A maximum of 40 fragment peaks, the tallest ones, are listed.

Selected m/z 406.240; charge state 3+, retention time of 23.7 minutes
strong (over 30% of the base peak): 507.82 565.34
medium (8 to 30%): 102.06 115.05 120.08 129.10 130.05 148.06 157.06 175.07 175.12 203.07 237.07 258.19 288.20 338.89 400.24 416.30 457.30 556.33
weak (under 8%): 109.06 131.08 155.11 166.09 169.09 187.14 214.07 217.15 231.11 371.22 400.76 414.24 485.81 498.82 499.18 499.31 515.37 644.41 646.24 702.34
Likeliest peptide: SDTLREVKLR
Probability: 99%
Monoisotopic mass: 1215.6935 Da | Share of listed intensity explained: 69% | Backbone bonds with an ion: 9 of 9 | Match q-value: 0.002 | Protein match: Mast cell protease 4 (Mcpt4, P21812) | Location: 158-167 | Protein's organism: Mus musculus | Observed mass: 1215.698 Da | Residues whose order the peaks leave open: none
Fragment matches: 102.06 -> E immonium; 175.07 -> a2; 175.12 -> y1; 203.07 -> b2; 258.19 -> y4++; 288.20 -> y2; 338.89 -> y8+++; 400.24 -> p-H2O+++; 400.76 -> y6++; 416.30 -> y3; 457.30 -> y7++; 498.82 -> y8-H2O++; 499.31 -> y8-NH3++; 507.82 -> y8++; 515.37 -> y4; 556.33 -> y9-H2O++; 565.34 -> y9++; 644.41 -> y5; 702.34 -> b6

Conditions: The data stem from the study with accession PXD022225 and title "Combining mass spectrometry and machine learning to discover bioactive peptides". Material from Mus musculus was analysed. Recorded for this sample: material: brain; strain: C57BL/KS; genotype: Lepr db/+; health: lean control; time: age 15 weeks. The analysis was done without digesting the sample with a protease. Precursors were fragmented using HCD.